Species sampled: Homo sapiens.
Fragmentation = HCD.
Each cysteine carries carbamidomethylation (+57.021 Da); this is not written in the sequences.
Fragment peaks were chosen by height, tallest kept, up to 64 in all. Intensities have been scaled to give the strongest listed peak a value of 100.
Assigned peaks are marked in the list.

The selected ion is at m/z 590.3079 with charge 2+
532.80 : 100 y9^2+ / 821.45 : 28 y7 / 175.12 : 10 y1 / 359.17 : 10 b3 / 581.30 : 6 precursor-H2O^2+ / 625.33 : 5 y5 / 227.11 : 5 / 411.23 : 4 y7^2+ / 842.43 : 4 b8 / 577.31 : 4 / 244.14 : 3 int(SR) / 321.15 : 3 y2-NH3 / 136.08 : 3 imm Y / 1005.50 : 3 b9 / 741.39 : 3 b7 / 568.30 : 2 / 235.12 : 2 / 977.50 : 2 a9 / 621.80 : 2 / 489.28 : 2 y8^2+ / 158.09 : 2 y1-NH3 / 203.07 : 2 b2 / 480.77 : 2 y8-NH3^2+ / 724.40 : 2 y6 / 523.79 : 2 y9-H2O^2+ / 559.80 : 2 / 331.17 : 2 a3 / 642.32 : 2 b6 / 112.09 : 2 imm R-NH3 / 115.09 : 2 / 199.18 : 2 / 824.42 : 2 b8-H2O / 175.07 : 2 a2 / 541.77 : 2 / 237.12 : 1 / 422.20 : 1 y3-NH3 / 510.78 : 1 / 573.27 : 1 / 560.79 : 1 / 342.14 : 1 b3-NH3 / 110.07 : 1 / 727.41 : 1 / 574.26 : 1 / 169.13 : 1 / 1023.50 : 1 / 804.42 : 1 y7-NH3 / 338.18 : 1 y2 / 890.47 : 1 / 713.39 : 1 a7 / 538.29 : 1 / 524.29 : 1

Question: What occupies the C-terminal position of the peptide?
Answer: R = arginine.

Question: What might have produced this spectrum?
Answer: DSRPVSVTYR - 99%

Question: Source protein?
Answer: WD repeat-containing protein 20 (WDR20, Q8TBZ3), residues 359 to 368.

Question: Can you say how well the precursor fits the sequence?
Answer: Theoretical m/z = 590.3095, thus error = -2.7 ppm.

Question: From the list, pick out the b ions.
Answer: b2, b3, b6, b7, b8 and b9.